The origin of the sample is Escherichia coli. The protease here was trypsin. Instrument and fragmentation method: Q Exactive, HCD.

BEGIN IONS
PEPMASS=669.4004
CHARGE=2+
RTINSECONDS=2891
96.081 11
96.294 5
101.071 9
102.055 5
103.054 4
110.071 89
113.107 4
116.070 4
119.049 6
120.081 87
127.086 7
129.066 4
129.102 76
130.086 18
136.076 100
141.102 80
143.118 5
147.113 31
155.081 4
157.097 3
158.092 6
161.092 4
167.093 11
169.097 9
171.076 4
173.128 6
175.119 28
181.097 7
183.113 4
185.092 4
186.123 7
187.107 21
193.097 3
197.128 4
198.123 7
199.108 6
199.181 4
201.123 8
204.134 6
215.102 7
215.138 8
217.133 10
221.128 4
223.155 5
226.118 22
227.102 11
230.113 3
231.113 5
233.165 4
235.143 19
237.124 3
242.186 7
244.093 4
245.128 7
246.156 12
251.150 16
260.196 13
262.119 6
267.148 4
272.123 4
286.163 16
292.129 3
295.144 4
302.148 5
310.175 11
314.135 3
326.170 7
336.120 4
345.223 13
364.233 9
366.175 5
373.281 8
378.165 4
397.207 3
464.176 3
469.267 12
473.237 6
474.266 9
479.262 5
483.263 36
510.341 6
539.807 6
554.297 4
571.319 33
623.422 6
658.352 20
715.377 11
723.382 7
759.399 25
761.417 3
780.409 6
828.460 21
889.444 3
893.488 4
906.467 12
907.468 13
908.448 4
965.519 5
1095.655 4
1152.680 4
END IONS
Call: K[Carbamidomethyl]GPFIDLHLLK
Estimated probability: 0.55
Close rivals: [Carbamidomethyl]-KGPFIDLHLLK, probability 0.35
Localization is not certain.
Observed mass: 1336.786 Da
Interpreted peaks, assuming the first: 147.113 y1; 260.196 y2; 373.281 y3; 510.341 y4; 623.422 y5; 1095.655 y9; 1152.680 y10; 715.377 b6; 828.460 b7; 965.519 b8; 483.263 b8 2+; 539.807 b9 2+; 129.102 y1-H2O; 130.086 y1-NH3; 242.186 y2-H2O; 226.118 b2-NH3; 302.148 GPF internal; 364.233 LHL internal; 366.175 DLH internal; 473.237 PFID internal; 479.262 IDLH internal; 723.382 PFIDLH internal; 110.071 immonium H; 120.081 immonium F